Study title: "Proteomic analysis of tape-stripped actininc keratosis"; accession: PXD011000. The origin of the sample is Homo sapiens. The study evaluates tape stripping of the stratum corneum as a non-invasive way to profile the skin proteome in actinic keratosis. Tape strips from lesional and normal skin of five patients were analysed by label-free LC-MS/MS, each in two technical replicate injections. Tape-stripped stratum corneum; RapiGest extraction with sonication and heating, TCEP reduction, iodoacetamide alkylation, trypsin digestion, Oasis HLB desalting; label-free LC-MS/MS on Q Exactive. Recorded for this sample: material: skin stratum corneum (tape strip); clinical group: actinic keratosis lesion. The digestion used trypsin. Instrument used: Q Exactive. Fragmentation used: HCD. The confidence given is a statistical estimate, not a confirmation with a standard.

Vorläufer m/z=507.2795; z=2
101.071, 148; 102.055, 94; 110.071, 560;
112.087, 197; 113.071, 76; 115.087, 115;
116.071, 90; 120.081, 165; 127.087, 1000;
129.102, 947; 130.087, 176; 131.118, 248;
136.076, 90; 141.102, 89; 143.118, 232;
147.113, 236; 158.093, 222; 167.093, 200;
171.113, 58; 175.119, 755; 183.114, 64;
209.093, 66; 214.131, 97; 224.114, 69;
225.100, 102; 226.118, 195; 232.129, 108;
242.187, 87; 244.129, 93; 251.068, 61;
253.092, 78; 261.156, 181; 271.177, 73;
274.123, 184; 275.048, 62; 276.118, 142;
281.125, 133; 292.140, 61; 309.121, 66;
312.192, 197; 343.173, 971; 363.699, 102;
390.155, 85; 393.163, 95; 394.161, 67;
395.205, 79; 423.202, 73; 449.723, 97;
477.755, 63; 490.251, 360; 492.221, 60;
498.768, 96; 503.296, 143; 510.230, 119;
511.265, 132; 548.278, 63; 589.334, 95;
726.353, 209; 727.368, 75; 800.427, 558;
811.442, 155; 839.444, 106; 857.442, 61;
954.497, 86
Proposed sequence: [Carbamidomethyl]-RPAETNLR (prob. 0.80)
Fragment matches: 175.119 (y1), 503.296 (y4), 800.427 (y7), 214.131 (b1), 511.265 (b4), 726.353 (b6), 839.444 (b7), 158.093 (y1-17), 271.177 (y2-17), 811.442 (a7), 498.768 (parent-17(2+)), 102.055 (imm. E), 112.087 (imm. R-17)